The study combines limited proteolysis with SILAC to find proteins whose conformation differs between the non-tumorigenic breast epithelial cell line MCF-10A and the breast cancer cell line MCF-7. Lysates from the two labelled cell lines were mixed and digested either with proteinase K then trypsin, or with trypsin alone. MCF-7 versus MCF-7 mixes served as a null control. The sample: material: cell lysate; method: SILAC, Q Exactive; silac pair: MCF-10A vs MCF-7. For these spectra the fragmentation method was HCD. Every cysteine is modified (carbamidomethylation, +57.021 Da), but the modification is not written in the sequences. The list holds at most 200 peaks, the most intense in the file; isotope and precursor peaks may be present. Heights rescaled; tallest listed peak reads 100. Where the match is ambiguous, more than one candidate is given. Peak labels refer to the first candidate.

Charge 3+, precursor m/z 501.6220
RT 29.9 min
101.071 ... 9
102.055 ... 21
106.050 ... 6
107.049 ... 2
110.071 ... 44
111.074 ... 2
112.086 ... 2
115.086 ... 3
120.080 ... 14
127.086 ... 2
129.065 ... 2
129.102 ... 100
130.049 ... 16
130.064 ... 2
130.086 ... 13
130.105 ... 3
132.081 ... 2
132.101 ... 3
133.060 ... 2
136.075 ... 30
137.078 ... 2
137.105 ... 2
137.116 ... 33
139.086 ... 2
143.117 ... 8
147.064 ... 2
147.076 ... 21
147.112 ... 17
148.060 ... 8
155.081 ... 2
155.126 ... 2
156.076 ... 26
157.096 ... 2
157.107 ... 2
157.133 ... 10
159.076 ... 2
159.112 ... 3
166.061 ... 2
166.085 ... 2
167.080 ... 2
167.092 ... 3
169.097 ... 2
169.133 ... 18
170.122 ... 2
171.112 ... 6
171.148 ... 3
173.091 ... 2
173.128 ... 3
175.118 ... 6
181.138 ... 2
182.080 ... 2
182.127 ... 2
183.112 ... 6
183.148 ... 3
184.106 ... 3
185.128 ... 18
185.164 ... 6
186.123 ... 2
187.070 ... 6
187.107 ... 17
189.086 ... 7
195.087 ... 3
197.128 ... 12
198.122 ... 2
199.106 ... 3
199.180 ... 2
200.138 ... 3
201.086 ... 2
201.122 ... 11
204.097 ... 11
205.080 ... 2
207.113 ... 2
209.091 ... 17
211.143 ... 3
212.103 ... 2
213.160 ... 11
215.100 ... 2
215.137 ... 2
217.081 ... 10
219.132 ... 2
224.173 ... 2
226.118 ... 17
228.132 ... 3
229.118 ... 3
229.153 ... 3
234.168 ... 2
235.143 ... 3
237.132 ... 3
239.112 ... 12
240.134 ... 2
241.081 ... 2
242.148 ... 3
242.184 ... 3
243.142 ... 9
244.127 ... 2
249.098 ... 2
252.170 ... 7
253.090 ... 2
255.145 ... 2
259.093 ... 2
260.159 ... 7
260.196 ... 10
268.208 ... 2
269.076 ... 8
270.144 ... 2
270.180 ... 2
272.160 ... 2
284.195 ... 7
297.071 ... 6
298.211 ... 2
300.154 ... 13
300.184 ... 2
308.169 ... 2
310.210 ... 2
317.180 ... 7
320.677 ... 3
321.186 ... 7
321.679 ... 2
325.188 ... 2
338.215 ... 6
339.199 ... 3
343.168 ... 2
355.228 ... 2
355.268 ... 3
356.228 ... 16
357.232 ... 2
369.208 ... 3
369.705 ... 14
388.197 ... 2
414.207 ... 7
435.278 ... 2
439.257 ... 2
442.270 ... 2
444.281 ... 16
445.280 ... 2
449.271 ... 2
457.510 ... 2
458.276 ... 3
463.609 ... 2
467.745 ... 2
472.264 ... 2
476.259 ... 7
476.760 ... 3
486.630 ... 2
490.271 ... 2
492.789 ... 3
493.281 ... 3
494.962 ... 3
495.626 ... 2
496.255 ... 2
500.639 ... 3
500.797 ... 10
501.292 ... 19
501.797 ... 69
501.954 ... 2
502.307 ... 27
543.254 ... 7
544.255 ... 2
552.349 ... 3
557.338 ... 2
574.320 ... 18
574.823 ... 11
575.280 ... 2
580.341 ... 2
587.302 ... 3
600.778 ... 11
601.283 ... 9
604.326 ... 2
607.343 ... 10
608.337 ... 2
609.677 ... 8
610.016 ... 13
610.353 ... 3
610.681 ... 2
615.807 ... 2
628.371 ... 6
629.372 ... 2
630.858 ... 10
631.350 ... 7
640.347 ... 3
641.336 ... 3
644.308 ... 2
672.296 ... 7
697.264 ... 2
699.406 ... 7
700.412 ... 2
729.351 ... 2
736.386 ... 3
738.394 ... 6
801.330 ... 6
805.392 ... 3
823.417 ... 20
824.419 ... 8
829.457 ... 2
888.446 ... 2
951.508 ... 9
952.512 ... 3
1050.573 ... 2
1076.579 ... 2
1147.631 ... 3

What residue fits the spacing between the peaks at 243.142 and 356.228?
The two peaks differ by 113.086; this matches leucine or isoleucine (L/I), residue mass 113.084.

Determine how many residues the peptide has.
Residues: 13.

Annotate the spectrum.
y1: 147.112
y2: 260.196
y4: 444.281
y5: 607.343
y6: 736.386
y7: 823.417
y8: 951.508
y8 2+: 476.259
y9: 1050.573
y10: 1147.631
y10 2+: 574.320
y11 2+: 630.858
y12 3+: 463.609
b2: 243.142
b3: 356.228
b5: 552.349
y1-H2O: 129.102
y1-NH3: 130.086
y2-H2O: 242.184
y8-NH3 2+: 467.745
b2-NH3: 226.118
b3-H2O: 338.215
b3-NH3: 339.199
LPV internal: 310.210
Imm-E: 102.055
Imm-Y: 136.075
Imm-Y M+1: 137.078
b3 M+1: 357.232
y8 2+ M+1: 476.760
y10 2+ M+1: 574.823
y7 M+1: 824.419
y8 M+1: 952.512

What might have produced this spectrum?
NKLPVKSEYPSIK
Estimated probability: 99%